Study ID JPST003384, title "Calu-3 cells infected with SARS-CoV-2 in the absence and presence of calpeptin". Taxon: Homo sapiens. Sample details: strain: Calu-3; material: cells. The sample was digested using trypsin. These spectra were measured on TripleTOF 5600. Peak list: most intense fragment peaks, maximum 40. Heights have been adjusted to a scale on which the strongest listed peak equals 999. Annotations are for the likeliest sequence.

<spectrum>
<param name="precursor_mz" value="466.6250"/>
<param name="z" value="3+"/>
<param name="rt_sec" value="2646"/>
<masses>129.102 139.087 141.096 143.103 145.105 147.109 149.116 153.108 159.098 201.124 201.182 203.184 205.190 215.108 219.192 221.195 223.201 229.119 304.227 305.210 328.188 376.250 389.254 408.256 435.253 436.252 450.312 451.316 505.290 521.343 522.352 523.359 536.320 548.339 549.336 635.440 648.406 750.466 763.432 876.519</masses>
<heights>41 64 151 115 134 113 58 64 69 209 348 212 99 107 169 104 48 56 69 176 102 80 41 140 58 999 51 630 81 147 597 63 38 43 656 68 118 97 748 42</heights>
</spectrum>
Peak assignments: 451.316 y1 | 522.352 y2 | 635.440 y3 | 750.466 y4 | 436.252 b1 | 549.336 b2 | 648.406 b3 | 763.432 b4 | 876.519 b5 | 408.256 a1 | 521.343 a2 | 201.124 internal-DL-CO | 229.119 internal-DL | 328.188 internal-LVD | 305.210 tag ion | 523.359 y2+i
Best candidate: [iTRAQ8plex]-MLVDLAK[iTRAQ8plex]
Match confidence: very high
Formula: C49[13C]14H112N14[15N]2O16S
Monoisotopic mass: 1396.8573 Da
Error: -3.0 ppm
Bond coverage: 6 of 6
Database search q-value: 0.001
Protein: Glucose-6-phosphate isomerase (GPI, P06744)
Neutral mass: 1396.853 Da
Order taken from the database: none